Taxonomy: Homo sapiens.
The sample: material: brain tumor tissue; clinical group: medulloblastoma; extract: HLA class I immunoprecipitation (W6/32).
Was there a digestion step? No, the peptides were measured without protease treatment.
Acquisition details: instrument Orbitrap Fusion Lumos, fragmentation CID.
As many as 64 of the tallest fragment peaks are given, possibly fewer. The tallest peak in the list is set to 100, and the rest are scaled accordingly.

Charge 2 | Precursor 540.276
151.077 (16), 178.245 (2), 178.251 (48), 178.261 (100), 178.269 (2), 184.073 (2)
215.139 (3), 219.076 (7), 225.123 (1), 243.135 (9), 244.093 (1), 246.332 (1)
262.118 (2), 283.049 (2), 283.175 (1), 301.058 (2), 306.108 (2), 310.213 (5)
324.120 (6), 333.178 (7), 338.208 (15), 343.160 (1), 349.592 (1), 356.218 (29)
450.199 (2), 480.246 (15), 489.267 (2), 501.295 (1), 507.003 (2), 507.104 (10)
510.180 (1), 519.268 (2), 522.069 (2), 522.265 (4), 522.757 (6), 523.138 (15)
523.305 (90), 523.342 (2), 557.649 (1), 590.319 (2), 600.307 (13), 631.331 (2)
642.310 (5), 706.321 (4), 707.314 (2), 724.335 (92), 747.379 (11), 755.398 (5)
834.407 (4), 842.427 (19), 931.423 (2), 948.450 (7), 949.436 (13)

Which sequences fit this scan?
EIIPM[Oxidation]FSNL
P(correct): 0.99
Next best: nothing close

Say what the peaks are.
y6 724.335
b3 356.218
b3-H2O 338.208
y4 480.246
b5 600.307
b6 747.379
b2 243.135
y3 333.178
b8 948.450
y6-H2O 706.321
b7 834.407
a2 215.139
b8-NH3 931.423
y6-NH3 707.314
b2-H2O 225.123

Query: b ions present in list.
b2, b3, b5, b6, b7 and b8.

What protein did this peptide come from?
Serine/threonine-protein phosphatase 2A 65 kDa regulatory subunit A alpha isoform (PPP2R1A, P30153), residues 204 to 212.

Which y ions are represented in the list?
y3, y4 and y6.